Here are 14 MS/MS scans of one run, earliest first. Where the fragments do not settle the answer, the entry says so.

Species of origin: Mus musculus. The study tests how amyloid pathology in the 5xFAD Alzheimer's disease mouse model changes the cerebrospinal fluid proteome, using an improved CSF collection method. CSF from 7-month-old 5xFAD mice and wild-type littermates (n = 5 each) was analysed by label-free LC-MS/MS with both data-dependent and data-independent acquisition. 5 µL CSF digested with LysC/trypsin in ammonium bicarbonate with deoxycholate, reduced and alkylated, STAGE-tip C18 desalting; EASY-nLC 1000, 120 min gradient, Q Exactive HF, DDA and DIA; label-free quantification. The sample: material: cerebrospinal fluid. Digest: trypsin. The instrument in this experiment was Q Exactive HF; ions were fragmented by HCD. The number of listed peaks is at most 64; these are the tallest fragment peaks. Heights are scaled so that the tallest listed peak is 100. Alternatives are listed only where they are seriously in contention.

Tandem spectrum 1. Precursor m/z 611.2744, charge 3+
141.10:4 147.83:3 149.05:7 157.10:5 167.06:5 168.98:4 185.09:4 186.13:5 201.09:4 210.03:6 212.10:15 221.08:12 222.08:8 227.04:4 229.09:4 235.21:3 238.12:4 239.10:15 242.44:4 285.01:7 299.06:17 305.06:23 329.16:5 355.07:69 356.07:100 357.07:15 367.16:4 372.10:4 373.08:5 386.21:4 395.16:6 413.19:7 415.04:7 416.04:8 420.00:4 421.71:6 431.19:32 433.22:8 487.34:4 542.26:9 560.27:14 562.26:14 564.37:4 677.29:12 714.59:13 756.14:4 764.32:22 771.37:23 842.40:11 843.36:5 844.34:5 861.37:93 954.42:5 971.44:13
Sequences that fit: {"K[Carbamidomethyl]AESSPNAEPSDEGNSR": "about even, 55%", "[Carbamidomethyl]-KAESSPNAEPSDEGNSR": "less likely, 30%"}
Too few site-determining ions to place the modification firmly.
Annotation under the best match: [(185.09, "b3-NH3^2+"), (201.09, "internal-AE"), (212.10, "internal-PN"), (329.16, "b6^2+"), (386.21, "b3"), (413.19, "b8-NH3^2+"), (421.71, "b8^2+"), (431.19, "y8^2+"), (433.22, "y4"), (542.26, "b5-H2O"), (560.27, "b5"), (562.26, "y5"), (677.29, "y6"), (764.32, "y7"), (771.37, "b7"), (842.40, "b8"), (843.36, "y8-H2O"), (844.34, "y8-NH3"), (861.37, "y8"), (954.42, "b9-NH3"), (971.44, "b9")]

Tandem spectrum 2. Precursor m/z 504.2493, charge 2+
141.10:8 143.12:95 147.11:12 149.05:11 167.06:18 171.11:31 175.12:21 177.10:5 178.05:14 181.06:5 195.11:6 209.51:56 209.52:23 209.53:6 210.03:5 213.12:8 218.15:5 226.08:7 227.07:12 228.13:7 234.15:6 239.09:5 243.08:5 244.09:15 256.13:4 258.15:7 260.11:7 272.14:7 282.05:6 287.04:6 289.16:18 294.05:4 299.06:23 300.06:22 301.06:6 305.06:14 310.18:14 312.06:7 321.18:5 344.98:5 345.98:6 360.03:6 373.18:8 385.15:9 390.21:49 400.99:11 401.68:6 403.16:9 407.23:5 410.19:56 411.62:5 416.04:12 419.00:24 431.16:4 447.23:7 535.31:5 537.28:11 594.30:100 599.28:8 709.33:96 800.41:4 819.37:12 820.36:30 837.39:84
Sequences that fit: {"AVQDGFTNR": "almost certain, 99%"}
Share of listed intensity explained: 58% | Specificity: one end was not made by the enzyme
Annotation: [(143.12, "a2"), (171.11, "b2"), (175.12, "y1"), (228.13, "internal-VQ"), (244.09, "internal-QD"), (272.14, "y2-NH3"), (289.16, "y2"), (373.18, "y3-NH3"), (390.21, "y3"), (410.19, "y7-H2O^2+"), (537.28, "y4"), (594.30, "y5"), (709.33, "y6"), (819.37, "y7-H2O"), (820.36, "y7-NH3"), (837.39, "y7")]

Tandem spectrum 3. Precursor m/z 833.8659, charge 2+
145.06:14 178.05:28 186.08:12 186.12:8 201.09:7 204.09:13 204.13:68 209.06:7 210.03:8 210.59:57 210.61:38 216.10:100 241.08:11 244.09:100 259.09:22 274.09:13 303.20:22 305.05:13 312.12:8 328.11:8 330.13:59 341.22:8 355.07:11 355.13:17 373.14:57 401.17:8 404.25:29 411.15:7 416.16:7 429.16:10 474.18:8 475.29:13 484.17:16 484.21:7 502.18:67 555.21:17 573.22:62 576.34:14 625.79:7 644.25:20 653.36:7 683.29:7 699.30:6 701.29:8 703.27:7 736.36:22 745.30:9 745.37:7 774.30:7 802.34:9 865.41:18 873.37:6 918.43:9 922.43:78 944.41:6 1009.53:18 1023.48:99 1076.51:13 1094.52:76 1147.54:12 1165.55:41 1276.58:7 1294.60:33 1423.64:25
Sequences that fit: {"[Carbamidomethyl]-DAEEAATGEC[Carbamidomethyl]TATVGK": "about even, 55%", "D[Carbamidomethyl]AEEAATGEC[Carbamidomethyl]TATVGK": "less likely, 15%"}
Too few site-determining ions to place the modification firmly.
Annotation under the best match: [(145.06, "a1"), (186.12, "y2-H2O"), (201.09, "internal-AE"), (204.13, "y2"), (216.10, "a2"), (241.08, "internal-EE-H2O"), (244.09, "b2"), (259.09, "internal-EE"), (303.20, "y3"), (312.12, "internal-AEE-H2O"), (330.13, "internal-AEE"), (355.13, "b3-H2O"), (373.14, "b3"), (401.17, "internal-AEEA"), (404.25, "y4"), (474.18, "a4"), (475.29, "y5"), (484.17, "b4-H2O"), (502.18, "b4"), (555.21, "b5-H2O"), (573.22, "b5"), (576.34, "y6"), (644.25, "b6"), (736.36, "y7"), (745.30, "b7"), (865.41, "y8"), (922.43, "y9"), (1023.48, "y10"), (1076.51, "y11-H2O"), (1094.52, "y11"), (1147.54, "y12-H2O"), (1165.55, "y12"), (1276.58, "y13-H2O"), (1294.60, "y13"), (1423.64, "y14")]

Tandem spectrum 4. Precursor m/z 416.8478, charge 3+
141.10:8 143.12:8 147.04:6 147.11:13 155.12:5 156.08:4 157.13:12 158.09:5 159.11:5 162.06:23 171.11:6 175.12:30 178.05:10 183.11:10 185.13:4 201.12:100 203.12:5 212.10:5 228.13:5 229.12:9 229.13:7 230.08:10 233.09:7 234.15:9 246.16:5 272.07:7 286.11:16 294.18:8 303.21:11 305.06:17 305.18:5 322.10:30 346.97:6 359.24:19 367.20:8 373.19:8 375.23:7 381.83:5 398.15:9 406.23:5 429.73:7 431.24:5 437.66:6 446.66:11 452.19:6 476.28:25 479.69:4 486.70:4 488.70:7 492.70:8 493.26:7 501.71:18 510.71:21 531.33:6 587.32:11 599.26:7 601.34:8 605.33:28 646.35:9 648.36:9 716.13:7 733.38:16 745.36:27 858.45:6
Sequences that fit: {"DLSSSDLSTASK with a calcium ion in place of two protons (+37.947 Da) (unlocalised)": "more likely than not, 75%"}
Annotation: [(147.11, "y1"), (201.12, "a2"), (229.12, "b2"), (234.15, "y2"), (305.18, "y3"), (406.23, "y4"), (493.26, "y5"), (501.71, "y10-H2O^2+"), (510.71, "y10^2+")]

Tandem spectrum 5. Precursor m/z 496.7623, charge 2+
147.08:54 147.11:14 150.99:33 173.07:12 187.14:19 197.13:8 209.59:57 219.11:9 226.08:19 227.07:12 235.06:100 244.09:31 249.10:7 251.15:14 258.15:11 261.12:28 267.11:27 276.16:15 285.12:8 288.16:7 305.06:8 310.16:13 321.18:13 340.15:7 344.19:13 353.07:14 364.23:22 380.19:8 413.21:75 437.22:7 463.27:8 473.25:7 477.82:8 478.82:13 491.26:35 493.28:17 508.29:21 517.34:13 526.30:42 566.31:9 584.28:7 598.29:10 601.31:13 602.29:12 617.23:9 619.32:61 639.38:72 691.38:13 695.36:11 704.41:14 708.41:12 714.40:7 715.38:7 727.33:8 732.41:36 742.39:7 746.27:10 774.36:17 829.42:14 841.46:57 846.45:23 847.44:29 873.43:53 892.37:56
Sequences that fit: {"KGTGFQLNQ": "almost certain, 99%"}
Share of listed intensity explained: 27% | Specificity: one end was not made by the enzyme
Annotation: [(147.08, "y1"), (244.09, "y2-NH3"), (261.12, "y2"), (310.16, "b6^2+"), (344.19, "b4"), (463.27, "a5"), (473.25, "b5-H2O"), (491.26, "b5"), (601.31, "b6-H2O"), (602.29, "b6-NH3"), (619.32, "b6"), (704.41, "a7"), (714.40, "b7-H2O"), (715.38, "b7-NH3"), (732.41, "b7"), (829.42, "b8-NH3"), (846.45, "b8")]

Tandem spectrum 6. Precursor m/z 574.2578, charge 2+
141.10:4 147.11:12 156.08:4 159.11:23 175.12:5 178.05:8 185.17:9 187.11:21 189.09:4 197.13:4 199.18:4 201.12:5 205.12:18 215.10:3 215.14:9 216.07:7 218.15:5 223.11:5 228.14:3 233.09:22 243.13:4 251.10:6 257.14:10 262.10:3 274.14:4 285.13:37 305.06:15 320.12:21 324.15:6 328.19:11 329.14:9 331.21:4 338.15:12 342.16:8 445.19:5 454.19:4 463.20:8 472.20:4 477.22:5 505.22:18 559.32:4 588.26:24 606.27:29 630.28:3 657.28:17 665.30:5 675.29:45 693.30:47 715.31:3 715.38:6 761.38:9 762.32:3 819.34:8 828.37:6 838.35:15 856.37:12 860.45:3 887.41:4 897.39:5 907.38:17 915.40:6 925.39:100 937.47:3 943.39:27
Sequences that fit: {"HFGYTSYSVS": "almost certain, 99%"}
Share of listed intensity explained: 66% | Specificity: one end was not made by the enzyme
Annotation: [(187.11, "y2-H2O"), (189.09, "internal-TS"), (205.12, "y2"), (223.11, "internal-SY-CO"), (233.09, "internal-SY-H2O"), (251.10, "internal-SY"), (257.14, "a2"), (274.14, "y3-H2O"), (285.13, "b2"), (324.15, "b3-H2O"), (338.15, "b6-H2O^2+"), (342.16, "b3"), (463.20, "b8-H2O^2+"), (472.20, "b8^2+"), (477.22, "a4"), (505.22, "b4"), (588.26, "b5-H2O"), (606.27, "b5"), (665.30, "a6"), (675.29, "b6-H2O"), (693.30, "b6"), (828.37, "a7"), (838.35, "b7-H2O"), (856.37, "b7"), (915.40, "a8"), (925.39, "b8-H2O"), (943.39, "b8")]

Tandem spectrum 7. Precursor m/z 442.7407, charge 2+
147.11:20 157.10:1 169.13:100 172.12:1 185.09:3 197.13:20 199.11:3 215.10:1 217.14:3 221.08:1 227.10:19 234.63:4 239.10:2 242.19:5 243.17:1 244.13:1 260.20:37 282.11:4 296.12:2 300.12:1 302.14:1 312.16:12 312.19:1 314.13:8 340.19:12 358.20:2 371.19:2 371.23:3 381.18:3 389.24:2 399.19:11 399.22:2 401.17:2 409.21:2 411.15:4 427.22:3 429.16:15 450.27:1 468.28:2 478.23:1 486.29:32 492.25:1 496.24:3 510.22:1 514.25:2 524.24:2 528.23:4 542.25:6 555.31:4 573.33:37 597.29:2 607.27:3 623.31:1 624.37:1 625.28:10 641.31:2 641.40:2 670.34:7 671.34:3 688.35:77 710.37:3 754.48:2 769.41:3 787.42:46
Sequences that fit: {"PVDSPELK": "almost certain, 99%"}
Share of listed intensity explained: 90% | Specificity: one end was not made by the enzyme
Annotation: [(147.11, "y1"), (157.10, "internal-SP-CO"), (169.13, "a2"), (185.09, "internal-SP"), (197.13, "b2"), (199.11, "internal-PE-CO"), (215.10, "internal-VD"), (227.10, "internal-PE"), (242.19, "y2-H2O"), (243.17, "y2-NH3"), (260.20, "y2"), (282.11, "internal-DSP-H2O"), (296.12, "internal-SPE-H2O"), (300.12, "internal-DSP"), (302.14, "internal-VDS"), (312.16, "b3"), (314.13, "internal-SPE"), (340.19, "internal-PEL"), (371.19, "a4"), (371.23, "y3-H2O"), (381.18, "b4-H2O"), (389.24, "y3"), (399.19, "b4"), (427.22, "internal-SPEL"), (429.16, "internal-DSPE"), (468.28, "y4-H2O"), (478.23, "b5-H2O"), (486.29, "y4"), (496.24, "b5"), (555.31, "y5-H2O"), (573.33, "y5"), (597.29, "a6"), (607.27, "b6-H2O"), (625.28, "b6"), (670.34, "y6-H2O"), (688.35, "y6"), (769.41, "y7-H2O"), (787.42, "y7")]

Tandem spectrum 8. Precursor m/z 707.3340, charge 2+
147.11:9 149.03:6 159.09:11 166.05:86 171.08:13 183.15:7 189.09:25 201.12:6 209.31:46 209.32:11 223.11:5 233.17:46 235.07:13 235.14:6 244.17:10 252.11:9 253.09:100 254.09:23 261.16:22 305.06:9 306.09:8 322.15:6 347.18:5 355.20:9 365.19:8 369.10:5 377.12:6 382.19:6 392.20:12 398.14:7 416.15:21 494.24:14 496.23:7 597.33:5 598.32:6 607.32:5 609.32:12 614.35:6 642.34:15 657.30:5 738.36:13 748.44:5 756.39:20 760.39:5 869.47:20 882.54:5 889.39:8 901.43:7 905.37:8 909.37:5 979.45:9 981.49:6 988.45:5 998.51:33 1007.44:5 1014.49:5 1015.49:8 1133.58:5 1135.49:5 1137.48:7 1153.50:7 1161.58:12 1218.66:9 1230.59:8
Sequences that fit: {"FIMIHNLEYSM[Oxidation]": "almost certain, 99%"}
Share of listed intensity explained: 61% | Specificity: one end was not made by the enzyme
Annotation: [(166.05, "y1"), (189.09, "y2-CH4SO"), (233.17, "a2"), (235.07, "y2-H2O"), (252.11, "internal-HN"), (253.09, "y2"), (261.16, "b2"), (365.19, "internal-IHN"), (382.19, "internal-MIH"), (392.20, "b3"), (398.14, "y3-H2O"), (416.15, "y3"), (494.24, "internal-HNLE"), (496.23, "internal-MIHN"), (614.35, "a5"), (642.34, "b5"), (756.39, "b6"), (869.47, "b7"), (909.37, "y7"), (981.49, "b8-NH3"), (998.51, "b8"), (1133.58, "a9"), (1135.49, "y9-H2O"), (1153.50, "y9"), (1161.58, "b9"), (1230.59, "b10-H2O")]

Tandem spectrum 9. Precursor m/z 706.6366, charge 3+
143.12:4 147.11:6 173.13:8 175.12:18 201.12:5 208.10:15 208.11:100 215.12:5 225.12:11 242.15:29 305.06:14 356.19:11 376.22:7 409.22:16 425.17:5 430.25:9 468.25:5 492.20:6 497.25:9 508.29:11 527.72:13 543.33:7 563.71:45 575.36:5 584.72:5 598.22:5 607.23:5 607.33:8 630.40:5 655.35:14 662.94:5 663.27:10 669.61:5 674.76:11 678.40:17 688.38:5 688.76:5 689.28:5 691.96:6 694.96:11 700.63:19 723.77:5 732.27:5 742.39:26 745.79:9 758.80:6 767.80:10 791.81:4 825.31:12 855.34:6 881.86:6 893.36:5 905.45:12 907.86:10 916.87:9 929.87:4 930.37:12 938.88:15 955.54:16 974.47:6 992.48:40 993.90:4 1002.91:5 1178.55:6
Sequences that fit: {"LQNLDGTC[Carbamidomethyl]ADSYSFVFSR plus a calcium ion in place of two protons (+37.947 Da), site not determined": "highly likely, 90%"}
Annotation: [(175.12, "y1"), (225.12, "b2-NH3"), (242.15, "b2"), (356.19, "b3"), (409.22, "y3"), (508.29, "y4"), (655.35, "y5"), (700.63, "precursor-H2O^3+"), (742.39, "y6"), (758.80, "y13-H2O^2+"), (767.80, "y13^2+"), (825.31, "y14^2+"), (881.86, "y15^2+"), (905.45, "y7"), (929.87, "y16-H2O^2+"), (930.37, "y16-NH3^2+"), (938.88, "y16^2+"), (974.47, "y8-H2O"), (992.48, "y8"), (993.90, "y17-H2O^2+"), (1002.91, "y17^2+")]

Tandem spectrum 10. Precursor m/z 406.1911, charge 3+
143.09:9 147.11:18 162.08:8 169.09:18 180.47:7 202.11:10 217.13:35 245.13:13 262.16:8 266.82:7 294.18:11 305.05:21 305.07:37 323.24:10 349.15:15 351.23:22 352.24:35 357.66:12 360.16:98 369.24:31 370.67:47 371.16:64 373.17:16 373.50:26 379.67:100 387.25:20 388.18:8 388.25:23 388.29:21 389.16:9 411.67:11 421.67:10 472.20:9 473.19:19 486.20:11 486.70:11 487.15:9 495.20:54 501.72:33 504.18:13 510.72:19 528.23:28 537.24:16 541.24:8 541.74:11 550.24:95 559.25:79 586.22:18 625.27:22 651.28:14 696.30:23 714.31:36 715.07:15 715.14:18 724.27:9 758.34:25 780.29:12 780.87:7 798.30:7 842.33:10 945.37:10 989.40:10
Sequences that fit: {"VPFDPLDTFK, carrying a calcium ion in place of two protons (+37.947 Da) at an undetermined site": "highly likely, 90%"}
Annotation: [(147.11, "y1"), (294.18, "y2"), (360.16, "internal-PFD"), (370.67, "y6-H2O^2+"), (371.16, "y6-NH3^2+"), (373.17, "y9^3+"), (379.67, "y6^2+"), (501.72, "y8-H2O^2+"), (510.72, "y8^2+"), (550.24, "y9-H2O^2+"), (559.25, "y9^2+"), (758.34, "y6")]

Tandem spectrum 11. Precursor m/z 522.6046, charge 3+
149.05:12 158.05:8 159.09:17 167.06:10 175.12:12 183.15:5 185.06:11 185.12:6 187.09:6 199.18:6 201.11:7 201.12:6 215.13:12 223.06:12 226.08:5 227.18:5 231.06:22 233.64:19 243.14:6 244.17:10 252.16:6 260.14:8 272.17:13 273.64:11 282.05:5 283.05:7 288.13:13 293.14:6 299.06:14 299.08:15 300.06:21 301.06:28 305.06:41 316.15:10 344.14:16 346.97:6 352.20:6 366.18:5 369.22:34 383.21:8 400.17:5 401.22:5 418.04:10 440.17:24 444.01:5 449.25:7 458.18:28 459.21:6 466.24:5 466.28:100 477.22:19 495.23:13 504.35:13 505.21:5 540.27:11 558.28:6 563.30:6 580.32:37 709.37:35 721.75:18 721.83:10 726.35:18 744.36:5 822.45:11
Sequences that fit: {"N[Deamidated]DLLTWIENPPPR": "almost certain, 98%"}
Share of listed intensity explained: 51%
Annotation: [(159.09, "immonium W"), (175.12, "y1"), (185.12, "y3^2+"), (199.18, "internal-LL-CO"), (227.18, "internal-LL"), (231.06, "b2"), (233.64, "y4^2+"), (243.14, "internal-IE"), (260.14, "internal-TW-CO"), (272.17, "y2"), (288.13, "internal-TW"), (316.15, "a3"), (344.14, "b3"), (352.20, "y3-NH3"), (369.22, "y3"), (383.21, "internal-LTW-H2O"), (401.22, "internal-LTW"), (449.25, "y4-NH3"), (466.28, "y4"), (540.27, "b5-H2O"), (558.28, "b5"), (563.30, "y5-NH3"), (580.32, "y5"), (709.37, "y6"), (726.35, "b6-H2O"), (744.36, "b6"), (822.45, "y7")]

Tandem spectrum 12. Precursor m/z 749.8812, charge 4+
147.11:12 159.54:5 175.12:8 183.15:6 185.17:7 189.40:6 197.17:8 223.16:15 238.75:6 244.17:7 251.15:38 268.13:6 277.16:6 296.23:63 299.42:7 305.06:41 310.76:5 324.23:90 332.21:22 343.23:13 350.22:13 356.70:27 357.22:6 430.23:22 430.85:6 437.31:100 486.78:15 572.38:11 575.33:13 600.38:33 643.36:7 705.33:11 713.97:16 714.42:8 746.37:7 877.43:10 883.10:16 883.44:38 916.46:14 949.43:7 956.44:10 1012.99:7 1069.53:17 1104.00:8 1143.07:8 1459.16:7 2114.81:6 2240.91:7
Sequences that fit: {"HLVPGAHFLLQALVQEMSGSEASNVPVK and a calcium ion in place of two protons (+37.947 Da), position not fixed by the fragments": "about even, 40%"}
Annotation: [(147.11, "y1"), (223.16, "a2"), (251.15, "b2"), (332.21, "b3-H2O"), (343.23, "y3"), (350.22, "b3"), (356.70, "b7^2+"), (430.23, "b8^2+"), (486.78, "b9^2+"), (575.33, "b6"), (714.42, "y7"), (883.10, "y25^3+"), (883.44, "y25^3+ iso1"), (956.44, "y18^2+"), (1012.99, "y19^2+"), (1069.53, "y20^2+"), (1143.07, "y21^2+")]

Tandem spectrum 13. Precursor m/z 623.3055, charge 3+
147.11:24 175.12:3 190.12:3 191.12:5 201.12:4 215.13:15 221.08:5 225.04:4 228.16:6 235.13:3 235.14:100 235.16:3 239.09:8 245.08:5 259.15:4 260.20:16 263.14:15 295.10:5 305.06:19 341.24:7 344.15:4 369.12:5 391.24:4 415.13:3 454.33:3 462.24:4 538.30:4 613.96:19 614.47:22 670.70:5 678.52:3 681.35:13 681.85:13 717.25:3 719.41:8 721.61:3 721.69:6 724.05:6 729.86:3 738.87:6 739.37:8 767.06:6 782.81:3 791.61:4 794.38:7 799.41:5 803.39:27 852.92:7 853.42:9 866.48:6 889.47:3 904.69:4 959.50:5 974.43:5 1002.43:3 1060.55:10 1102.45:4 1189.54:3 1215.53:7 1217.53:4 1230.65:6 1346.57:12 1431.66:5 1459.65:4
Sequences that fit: unidentified

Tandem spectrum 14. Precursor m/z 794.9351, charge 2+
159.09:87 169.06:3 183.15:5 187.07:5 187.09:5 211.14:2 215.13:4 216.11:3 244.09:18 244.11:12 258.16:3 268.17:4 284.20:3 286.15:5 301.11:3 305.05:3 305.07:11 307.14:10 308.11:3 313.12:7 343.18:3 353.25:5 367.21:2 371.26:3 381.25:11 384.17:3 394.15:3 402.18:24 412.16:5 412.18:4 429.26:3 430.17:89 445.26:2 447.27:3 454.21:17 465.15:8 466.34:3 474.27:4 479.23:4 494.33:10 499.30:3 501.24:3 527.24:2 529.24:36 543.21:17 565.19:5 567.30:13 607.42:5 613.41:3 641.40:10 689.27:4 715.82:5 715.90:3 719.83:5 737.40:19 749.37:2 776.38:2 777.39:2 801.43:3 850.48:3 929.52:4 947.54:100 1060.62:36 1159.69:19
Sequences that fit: {"[Formyl]-SAGWVIPIGLLFC[Carbamidomethyl]K": "highly likely, 90%"}
Share of listed intensity explained: 79%
Annotation: [(159.09, "immonium W"), (169.06, "b2-H2O"), (183.15, "internal-IP-CO"), (187.07, "b2"), (211.14, "internal-IP"), (216.11, "internal-GW-CO"), (244.09, "b3"), (244.11, "internal-GW"), (258.16, "internal-WV-CO"), (268.17, "internal-PIG"), (284.20, "internal-IGL"), (286.15, "internal-WV"), (307.14, "y2"), (308.11, "internal-FC[Carbamidomethyl]"), (343.18, "internal-GWV"), (381.25, "internal-IPIG"), (402.18, "a4"), (412.16, "b4-H2O"), (430.17, "b4"), (454.21, "y3"), (474.27, "y8^2+"), (494.33, "internal-PIGLL"), (501.24, "a5"), (529.24, "b5"), (567.30, "y4"), (641.40, "internal-PIGLLF"), (737.40, "y6"), (947.54, "y8"), (1060.62, "y9"), (1159.69, "y10")]